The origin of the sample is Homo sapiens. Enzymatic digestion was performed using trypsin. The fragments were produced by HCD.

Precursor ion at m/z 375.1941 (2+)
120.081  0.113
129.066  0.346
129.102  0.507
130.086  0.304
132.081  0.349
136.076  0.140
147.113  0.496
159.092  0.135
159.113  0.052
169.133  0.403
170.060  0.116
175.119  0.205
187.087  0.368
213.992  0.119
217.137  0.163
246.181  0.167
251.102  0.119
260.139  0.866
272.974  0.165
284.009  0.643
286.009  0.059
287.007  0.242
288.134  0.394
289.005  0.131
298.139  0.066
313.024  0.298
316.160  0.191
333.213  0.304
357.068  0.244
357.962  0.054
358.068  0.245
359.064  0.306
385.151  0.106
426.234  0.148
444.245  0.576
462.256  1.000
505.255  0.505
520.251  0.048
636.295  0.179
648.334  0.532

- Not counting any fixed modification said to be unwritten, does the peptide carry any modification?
  The answer is no.

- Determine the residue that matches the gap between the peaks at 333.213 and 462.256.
  The spacing comes out at 129.043. That corresponds to glutamate (E), residue mass 129.043.

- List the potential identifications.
  TWESVK - 99%

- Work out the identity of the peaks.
  * 147.113 = y1+
* 246.181 = y2+
* 333.213 = y3+
* 462.256 = y4+
* 648.334 = y5+
* 288.134 = b2+
* 129.102 = y1-H2O+
* 130.086 = y1-NH3+
* 444.245 = y4-H2O+
* 316.160 = y5-NH3++
* 260.139 = a2+
* 159.092 = imm W